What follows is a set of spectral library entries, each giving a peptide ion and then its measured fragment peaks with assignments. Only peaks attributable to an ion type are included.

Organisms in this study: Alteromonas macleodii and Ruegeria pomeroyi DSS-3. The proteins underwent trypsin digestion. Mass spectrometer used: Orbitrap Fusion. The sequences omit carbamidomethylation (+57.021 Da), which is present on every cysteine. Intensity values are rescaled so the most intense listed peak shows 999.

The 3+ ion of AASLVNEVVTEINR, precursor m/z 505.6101
158.092	93 "y1-NH3"
173.129	223 "internal SL-CO"
175.119	469 "y1"
183.113	61 "internal SL-H2O"
201.123	289 "internal SL"
203.102	65 "internal TE-CO"
212.103	96 "b3-H2O"
214.118	80 "internal VN"
226.082	78 "internal NE-H2O"
230.113	164 "b3"
231.097	117 "internal TE"
244.092	204 "internal NE"
272.135	170 "y2-NH3"
289.161	150 "y2"
300.192	64 "internal SLV"
315.202	58 "a4"
325.186	158 "b4-H2O"
343.161	207 "internal VNE"
343.197	92 "b4"
385.218	84 "y3-NH3"
402.246	424 "y3"
531.288	355 "y4"
556.308	52 "b6"
614.328	63 "y5-H2O"
632.335	999 "y5"
667.334	90 "b7-H2O"
668.331	92 "b7-NH3"
685.347	147 "b7"
713.395	72 "y6-H2O"
731.403	853 "y6"
830.474	133 "y7"
959.509	54 "y8"
1073.558	103 "y9"
Certainty: 0.99